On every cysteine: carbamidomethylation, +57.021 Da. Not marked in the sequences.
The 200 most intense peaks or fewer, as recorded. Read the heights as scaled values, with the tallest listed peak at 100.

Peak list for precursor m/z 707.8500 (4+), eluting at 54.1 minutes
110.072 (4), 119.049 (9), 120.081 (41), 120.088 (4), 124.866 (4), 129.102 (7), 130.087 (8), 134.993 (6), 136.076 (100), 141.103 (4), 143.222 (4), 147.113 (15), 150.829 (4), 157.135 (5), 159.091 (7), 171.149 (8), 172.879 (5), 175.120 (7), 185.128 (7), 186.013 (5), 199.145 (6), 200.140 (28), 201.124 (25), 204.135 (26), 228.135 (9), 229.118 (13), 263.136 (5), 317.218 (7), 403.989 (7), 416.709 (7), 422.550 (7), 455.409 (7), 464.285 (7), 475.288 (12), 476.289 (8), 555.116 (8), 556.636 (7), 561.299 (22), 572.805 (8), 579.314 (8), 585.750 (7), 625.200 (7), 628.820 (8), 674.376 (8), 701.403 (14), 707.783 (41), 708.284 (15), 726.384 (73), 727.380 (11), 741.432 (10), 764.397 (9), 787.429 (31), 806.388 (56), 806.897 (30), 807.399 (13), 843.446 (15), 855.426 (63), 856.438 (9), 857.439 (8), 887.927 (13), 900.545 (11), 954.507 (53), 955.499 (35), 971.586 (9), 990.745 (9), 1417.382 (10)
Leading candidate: VEHINLHPELDGQEYVVEFDFLGK selected as M+1
Reliability: fairly confident, 90%
Formula: C130H191N31O40; Matched intensity: 53%; Protein: DNA topoisomerase 1 (TOP1, P11387); Protein positions: 509-532; Observed mass: 2827.371 Da (M+1 peak)
Fragment matches:
136.076,imm Y
726.384,y6
855.426,y7
806.388,b14^2
120.081,imm F
200.140,int(IN-CO)
204.135,y2
201.124,a2
561.299,y5-H2O
147.113,y1
843.446,b7
887.927,b15^2
229.118,b2
228.135,int(IN)
579.314,y5
171.149,int(VV-CO)
130.087,y1-NH3
129.102,y1-H2O
464.285,y4
317.218,y3
199.145,int(VV)
110.072,imm H

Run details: The sample under study is from Homo sapiens. Digestion: trypsin. Tandem mass spectra were obtained by HCD.